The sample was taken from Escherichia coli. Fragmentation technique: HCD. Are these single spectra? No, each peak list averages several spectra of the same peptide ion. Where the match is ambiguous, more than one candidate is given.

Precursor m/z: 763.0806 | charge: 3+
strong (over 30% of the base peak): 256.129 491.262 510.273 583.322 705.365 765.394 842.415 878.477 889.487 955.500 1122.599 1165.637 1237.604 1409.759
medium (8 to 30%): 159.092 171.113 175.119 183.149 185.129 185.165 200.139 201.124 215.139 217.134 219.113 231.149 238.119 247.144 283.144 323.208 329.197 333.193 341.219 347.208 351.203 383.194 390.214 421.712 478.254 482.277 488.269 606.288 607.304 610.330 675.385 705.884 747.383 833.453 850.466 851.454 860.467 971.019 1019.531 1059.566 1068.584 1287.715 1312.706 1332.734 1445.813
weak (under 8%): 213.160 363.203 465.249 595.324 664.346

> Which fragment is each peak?
333.193 is y2 +WK, 390.214 is y3 +G, 491.262 is y4 +T, 606.288 is y5 +D, 842.415 is y7 +HV, 421.712 is y7++, 955.500 is y8 +L, 478.254 is y8++, 1068.584 is y9 +L, 1165.637 is y10 +P, 583.322 is y10++, 1312.706 is y11 +F, 1409.759 is y12 +P, 889.487 is y16++, 971.019 is y17++ +Y, 200.139 is b2 +KA, 347.208 is b3 +F, 510.273 is b4 +Y, 664.346 is b6 +PG, 765.394 is b7 +T, 878.477 is b8 +L, 488.269 is b9++ +P, 1122.599 is b10 +F, 610.330 is b11++ +P, 1332.734 is b12 +L, 1445.813 is b13 +L, 329.197 is b3-H2O, 747.383 is b7-H2O, 860.467 is b8-H2O, 482.277 is a4, 215.139 is TL internal, 219.113 is AF internal, 238.119 is PGT-H2O internal, 256.129 is PGT internal, 465.249 is LHVD internal, 675.385 is PLLHVD internal, 159.092 is imm. W

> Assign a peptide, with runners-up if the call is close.
KAFYPGTLPFPLLHVDTGWK
ID confidence: almost certain

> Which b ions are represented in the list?
b2, b3, b4, b6, b7, b8, b9, b10, b11, b12 and b13.

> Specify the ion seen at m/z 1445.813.
m/z 1445.813 is due to b13, that is, the first 13 residues (KAFYPGTLPFPLL), charge 1+.

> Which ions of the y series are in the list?
y2, y3, y4, y5, y7, y8, y9, y10, y11, y12, y16 and y17.